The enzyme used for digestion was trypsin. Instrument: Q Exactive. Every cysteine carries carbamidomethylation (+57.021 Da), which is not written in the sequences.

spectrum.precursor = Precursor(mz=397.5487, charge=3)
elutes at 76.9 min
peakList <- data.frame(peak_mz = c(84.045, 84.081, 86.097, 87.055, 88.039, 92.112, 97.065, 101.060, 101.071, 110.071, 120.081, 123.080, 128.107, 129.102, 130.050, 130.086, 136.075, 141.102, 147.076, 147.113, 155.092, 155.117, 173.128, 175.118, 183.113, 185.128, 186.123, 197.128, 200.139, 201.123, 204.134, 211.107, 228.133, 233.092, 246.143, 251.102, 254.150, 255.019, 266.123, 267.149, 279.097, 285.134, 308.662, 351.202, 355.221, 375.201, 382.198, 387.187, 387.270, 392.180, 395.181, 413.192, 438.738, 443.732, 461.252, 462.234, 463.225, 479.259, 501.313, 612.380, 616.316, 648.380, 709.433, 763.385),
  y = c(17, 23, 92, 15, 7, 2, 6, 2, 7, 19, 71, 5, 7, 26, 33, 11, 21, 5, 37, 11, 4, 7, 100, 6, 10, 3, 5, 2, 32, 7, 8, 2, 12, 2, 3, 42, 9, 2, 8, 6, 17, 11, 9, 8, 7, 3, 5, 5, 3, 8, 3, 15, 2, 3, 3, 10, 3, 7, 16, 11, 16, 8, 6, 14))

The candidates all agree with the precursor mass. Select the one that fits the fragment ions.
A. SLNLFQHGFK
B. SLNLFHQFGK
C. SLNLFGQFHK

Best fit: B
Matching b and y ions: 8 for A, 10 for B and 7 for C.

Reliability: 99%
Peak annotations: {"173.128": "a2+", "86.097": "immonium L/I", "120.081": "immonium F", "200.139": "internal-LN-CO", "129.102": "y1-H2O+", "84.081": "immonium K-NH3", "110.071": "immonium H", "84.045": "immonium Q-NH3", "616.316": "y5+", "87.055": "immonium N", "413.192": "internal-FHQ", "763.385": "y6+", "228.133": "internal-LN", "285.134": "internal-FH", "147.113": "y1+", "130.086": "y1-NH3+", "183.113": "b2-H2O+", "462.234": "y4-NH3+", "308.662": "y5++", "266.123": "internal-HQ", "204.134": "y2+", "351.202": "y3+", "101.071": "immonium Q", "479.259": "y4+", "201.123": "b2+", "186.123": "y2-H2O+", "382.198": "y6++", "461.252": "y4-H2O+", "375.201": "internal-NLF", "438.738": "y7++"}